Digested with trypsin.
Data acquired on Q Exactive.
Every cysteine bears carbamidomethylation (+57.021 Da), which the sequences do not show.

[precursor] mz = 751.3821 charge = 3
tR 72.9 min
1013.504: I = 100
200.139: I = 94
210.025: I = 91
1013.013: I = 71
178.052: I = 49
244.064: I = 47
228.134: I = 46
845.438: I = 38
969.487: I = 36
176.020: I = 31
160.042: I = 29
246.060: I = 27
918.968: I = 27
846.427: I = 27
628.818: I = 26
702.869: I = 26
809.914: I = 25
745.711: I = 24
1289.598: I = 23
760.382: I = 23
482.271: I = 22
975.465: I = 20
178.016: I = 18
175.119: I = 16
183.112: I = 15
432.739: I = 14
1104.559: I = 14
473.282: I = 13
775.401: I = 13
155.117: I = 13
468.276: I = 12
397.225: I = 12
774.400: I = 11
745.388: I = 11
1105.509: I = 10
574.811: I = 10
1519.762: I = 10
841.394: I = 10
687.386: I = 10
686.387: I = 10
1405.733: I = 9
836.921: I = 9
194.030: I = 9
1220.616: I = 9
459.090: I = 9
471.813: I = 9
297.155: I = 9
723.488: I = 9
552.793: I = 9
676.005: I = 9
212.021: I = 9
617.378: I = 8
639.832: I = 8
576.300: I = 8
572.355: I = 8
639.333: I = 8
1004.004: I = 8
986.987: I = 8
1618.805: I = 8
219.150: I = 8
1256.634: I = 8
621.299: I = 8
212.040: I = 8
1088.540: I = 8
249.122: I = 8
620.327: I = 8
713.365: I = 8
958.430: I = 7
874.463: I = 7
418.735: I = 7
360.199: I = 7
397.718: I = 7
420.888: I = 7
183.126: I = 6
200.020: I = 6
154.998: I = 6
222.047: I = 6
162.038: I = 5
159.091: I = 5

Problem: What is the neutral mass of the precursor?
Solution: By the relation M = (m/z − 1.00728) × 3, M is 2251.124 Da.

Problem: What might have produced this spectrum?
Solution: EREKLHAVNAEECNVLQGR 99%

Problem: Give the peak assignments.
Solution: 175.119 y1, 360.199 y3, 397.225 b6²⁺, 432.739 b7²⁺, 473.282 y4, 482.271 b8²⁺, 572.355 y5, 574.811 b10²⁺, 639.333 b11²⁺, 639.832 b11²⁺ isotope, 686.387 y6, 745.711 precursor-NH3³⁺, 846.427 y7, 958.430 y8-NH3, 975.465 y8, 1289.598 y11

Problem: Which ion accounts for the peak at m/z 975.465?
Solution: The ion y8 accounts for m/z 975.465: the last 8 residues (ECNVLQGR), charge 1+.

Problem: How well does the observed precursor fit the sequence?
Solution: Calculated m/z 751.3782 implies an error of +5.2 ppm.

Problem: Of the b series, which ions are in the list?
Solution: b6, b7, b8, b10 and b11.

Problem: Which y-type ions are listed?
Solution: y1, y3, y4, y5, y6, y7, y8 and y11.